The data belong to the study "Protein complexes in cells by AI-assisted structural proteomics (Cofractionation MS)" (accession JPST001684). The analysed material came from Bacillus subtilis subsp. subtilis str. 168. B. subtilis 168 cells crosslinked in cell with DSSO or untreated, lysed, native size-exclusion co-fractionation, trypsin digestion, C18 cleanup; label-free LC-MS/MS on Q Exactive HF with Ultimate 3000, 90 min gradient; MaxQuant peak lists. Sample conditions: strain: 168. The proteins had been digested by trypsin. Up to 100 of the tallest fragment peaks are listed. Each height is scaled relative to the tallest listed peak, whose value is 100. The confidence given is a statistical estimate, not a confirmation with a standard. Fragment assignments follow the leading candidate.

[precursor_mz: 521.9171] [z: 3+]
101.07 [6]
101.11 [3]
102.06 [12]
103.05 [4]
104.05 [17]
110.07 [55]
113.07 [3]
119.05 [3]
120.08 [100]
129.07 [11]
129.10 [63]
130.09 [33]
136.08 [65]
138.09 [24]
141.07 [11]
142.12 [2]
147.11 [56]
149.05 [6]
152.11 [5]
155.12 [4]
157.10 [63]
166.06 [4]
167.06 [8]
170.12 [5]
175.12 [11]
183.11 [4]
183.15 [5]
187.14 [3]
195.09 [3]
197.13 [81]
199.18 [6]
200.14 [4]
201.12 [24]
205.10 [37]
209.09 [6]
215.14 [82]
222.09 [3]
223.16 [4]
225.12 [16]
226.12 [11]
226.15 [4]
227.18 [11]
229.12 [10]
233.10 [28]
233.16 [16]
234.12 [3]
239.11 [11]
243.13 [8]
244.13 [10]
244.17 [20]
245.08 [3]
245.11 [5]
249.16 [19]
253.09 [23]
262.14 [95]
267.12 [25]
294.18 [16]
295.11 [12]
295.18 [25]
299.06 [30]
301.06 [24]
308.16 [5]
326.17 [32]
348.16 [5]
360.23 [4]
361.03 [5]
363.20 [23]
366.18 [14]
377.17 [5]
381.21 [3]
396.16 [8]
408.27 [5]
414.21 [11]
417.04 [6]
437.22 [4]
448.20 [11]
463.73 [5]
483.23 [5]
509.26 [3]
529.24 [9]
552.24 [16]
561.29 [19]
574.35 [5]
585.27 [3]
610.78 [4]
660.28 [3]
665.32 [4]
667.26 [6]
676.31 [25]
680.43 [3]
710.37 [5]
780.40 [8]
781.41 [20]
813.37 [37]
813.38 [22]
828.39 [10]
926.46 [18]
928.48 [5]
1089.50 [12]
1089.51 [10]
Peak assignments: 147.11: y1 +K, 262.14: y2 +D, 377.17: y3 +D, 448.20: y4 +A, 561.29: y5 +L, 676.31: y6 +D, 813.38: y7 +H, 926.46: y8 +L, 463.73: y8^2, 1089.51: y9 +Y, 610.78: y10^2 +M, 243.13: b2 +EL, 129.10: y1-H2O, 130.09: y1-NH3, 244.13: y2-H2O, 245.11: y2-NH3, 225.12: b2-H2O, 326.17: b3-H2O, 102.06: a1, 215.14: a2, 366.18: internal LHD, 396.16: internal TMY, 414.21: internal YLH, 529.24: internal YLHD, 101.11: K immonium, 104.05: M immonium, 110.07: H immonium, 136.08: Y immonium
Peptide: ELTMYLHDLADDK (99%)
Modifications: none; Calculated monoisotopic mass: 1562.7287 Da; Precursor error: +0.5 ppm; Intensity explained: 43%; Bond coverage: 11 of 12; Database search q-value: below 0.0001; Measured neutral mass: 1562.729 Da